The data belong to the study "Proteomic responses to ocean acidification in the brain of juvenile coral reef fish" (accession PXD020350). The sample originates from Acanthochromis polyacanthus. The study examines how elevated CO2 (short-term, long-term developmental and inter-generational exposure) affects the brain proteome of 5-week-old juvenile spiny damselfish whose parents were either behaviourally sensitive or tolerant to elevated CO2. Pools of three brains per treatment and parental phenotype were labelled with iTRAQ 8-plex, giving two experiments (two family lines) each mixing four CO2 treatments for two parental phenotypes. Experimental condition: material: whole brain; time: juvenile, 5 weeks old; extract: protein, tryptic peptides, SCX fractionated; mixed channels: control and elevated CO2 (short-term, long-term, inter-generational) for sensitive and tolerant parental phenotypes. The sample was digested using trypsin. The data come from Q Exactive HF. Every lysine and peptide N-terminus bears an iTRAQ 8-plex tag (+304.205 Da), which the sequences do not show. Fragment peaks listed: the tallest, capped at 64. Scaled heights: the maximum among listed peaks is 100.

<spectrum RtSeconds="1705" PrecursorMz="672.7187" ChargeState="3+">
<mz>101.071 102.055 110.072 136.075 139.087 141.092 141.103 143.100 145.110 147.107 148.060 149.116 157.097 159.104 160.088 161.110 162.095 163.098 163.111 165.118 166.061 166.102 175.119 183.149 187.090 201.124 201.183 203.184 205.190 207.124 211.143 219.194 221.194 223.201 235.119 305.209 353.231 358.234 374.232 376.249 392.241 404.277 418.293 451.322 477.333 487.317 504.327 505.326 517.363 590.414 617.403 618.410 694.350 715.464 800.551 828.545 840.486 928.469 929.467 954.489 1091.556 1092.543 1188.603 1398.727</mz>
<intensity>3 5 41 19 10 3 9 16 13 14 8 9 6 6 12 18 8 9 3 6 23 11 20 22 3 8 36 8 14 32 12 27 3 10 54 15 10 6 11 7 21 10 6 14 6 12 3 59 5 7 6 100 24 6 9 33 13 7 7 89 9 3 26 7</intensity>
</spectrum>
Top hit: SIIPLPHPVRPEDIE
Confidence: 99%
Alternative assignments: none close
Elemental formula: C85[13C]7H150N23[15N]O26
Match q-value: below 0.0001
Neutral mass: 2015.134 Da
Order not fixed by the main ion series: P8-I14
Interpreted peaks: 102.055 imm E, 110.072 imm H, 148.060 y1, 183.149 int IP-CO, 207.124 int PH-CO, 211.143 int IP, 235.119 int PH, 305.209 tag ion, 353.231 int PVR, 392.241 b1, 477.333 a2, 487.317 b2-H2O, 505.326 b2, 590.414 a3, 618.410 b3, 694.350 int PVRPED, 715.464 b4, 800.551 a5, 828.545 b5, 954.489 y8, 1091.556 y9, 1188.603 y10, 1398.727 y12